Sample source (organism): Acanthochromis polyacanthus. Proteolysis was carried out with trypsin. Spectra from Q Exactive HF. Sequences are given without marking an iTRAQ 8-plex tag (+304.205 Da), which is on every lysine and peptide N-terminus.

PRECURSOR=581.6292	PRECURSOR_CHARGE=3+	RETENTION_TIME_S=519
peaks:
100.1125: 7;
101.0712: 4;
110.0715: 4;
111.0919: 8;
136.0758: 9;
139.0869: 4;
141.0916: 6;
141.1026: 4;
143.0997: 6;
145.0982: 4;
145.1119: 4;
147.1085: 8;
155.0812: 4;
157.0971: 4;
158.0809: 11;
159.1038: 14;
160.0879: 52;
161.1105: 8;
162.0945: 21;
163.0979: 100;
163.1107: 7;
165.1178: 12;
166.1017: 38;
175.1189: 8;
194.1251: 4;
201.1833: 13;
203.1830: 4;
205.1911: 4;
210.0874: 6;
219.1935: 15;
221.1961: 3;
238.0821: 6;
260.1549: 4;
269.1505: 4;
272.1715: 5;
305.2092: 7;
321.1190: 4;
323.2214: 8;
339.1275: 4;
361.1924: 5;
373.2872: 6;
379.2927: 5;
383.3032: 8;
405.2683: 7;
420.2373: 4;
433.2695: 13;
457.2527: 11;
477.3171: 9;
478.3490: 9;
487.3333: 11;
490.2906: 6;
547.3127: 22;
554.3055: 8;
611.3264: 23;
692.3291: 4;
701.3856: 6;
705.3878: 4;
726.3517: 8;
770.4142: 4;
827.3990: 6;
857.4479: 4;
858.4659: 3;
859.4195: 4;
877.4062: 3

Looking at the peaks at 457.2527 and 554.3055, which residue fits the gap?
Difference 97.0528, in line with proline (P) (residue mass 97.0528).

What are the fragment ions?
101.07 (Q immonium) | 175.12 (y1) | 433.27 (b1) | 457.25 (y4) | 490.29 (b2) | 547.31 (b3) | 554.31 (y5) | 611.33 (y6) | 701.39 (b5) | 726.35 (y7) | 770.41 (b6-H2O) | 827.40 (y8)

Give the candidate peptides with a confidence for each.
QGGPGSQTDGPPGQR, 99%

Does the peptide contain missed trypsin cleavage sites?
None present.

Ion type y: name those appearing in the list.
y1, y4, y5, y6, y7 and y8.